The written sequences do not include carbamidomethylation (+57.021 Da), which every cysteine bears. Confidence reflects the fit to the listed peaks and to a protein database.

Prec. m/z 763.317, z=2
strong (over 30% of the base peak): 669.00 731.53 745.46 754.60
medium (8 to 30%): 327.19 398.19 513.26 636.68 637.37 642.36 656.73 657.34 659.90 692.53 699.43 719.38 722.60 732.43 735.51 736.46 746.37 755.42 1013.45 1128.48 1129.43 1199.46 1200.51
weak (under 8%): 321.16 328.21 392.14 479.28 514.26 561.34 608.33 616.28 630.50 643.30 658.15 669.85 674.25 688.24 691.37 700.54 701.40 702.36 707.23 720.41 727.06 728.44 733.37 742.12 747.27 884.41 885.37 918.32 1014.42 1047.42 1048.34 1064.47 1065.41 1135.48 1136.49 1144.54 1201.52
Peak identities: 321.16: y3 | 479.28: y5 | 608.33: y6 | 884.41: y8 | 1013.45: y9 | 1128.48: y10 | 1199.46: y11 | 669.00: y12 2+ | 327.19: b2 | 398.19: b3 | 513.26: b4 | 642.36: b5 | 918.32: b7 | 1047.42: b8 | 659.90: y12-H2O 2+ | 754.60: precursor-H2O 2+ | 514.26: b4 13C | 643.30: b5 13C | 885.37: y8 13C | 1014.42: y9 13C | 1048.34: b8 13C | 1129.43: y10 13C | 1200.51: y11 13C
Peptide matches:
- [Acetyl]-FHADEEM[Oxidation]EGTSSK (confidence 85%)
Modifications: acetylation on the N-terminus and oxidation on M7 | Molecular formula: C62H92N16O27S | Calculated mass: 1524.6039 Da | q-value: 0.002 | Measured neutral mass: 1524.619 Da

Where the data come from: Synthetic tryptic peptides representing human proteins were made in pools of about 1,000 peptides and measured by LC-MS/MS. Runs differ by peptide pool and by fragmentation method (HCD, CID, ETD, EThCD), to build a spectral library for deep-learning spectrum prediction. Conditions of this sample: run type: standard; material: synthetic tryptic peptide pool. How were the spectra acquired? On Orbitrap Fusion ETD, using CID. Expect fragment mass errors of up to 0.5 m/z. These are synthetic peptides, not a digest.